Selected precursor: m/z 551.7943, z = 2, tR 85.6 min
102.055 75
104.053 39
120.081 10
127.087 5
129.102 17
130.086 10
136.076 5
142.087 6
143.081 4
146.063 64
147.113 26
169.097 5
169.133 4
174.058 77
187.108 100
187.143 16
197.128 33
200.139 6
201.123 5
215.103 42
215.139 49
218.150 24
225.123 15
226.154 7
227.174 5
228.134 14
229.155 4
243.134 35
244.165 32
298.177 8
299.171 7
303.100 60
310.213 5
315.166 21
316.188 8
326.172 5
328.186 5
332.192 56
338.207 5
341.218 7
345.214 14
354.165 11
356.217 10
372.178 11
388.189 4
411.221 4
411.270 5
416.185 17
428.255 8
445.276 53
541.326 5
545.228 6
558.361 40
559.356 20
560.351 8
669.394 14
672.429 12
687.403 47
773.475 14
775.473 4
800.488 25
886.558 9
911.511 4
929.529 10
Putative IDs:
  (ac)-MELEILNAK [fairly high]
Modified residues: acetylation on the N-terminus
Elemental formula: C48H83N11O16S
Monoisotopic mass: 1101.5740 Da
Precursor error: +0.0 ppm
Share of listed intensity explained: 68%
Backbone bonds with an ion: 8 of 8
Precursor neutral mass: 1101.574 Da
Residues whose order the peaks leave open: none
Fragment annotation:
147.11: y1
218.15: y2
332.19: y3
445.28: y4
558.36: y5
687.40: y6
800.49: y7
929.53: y8
174.06: b1
303.10: b2
416.19: b3
545.23: b4
129.10: y1-18
130.09: y1-17
200.14: y2-18
201.12: y2-17
315.17: y3-17
669.39: y6-18
911.51: y8-18
146.06: a1
388.19: a3
215.14: int EL-28
225.12: int EL-18
227.17: int IL
228.13: int LN
243.13: int EL
299.17: int LNA
338.21: int LEI-18
341.22: int ILN
354.17: int ELE-18
356.22: int LEI
372.18: int ELE
102.06: imm. E
104.05: imm. M

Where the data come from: Species: Drosophila melanogaster. The digesting enzyme was trypsin. The peptide ions were fragmented by HCD; the mass spectrometer was Q Exactive.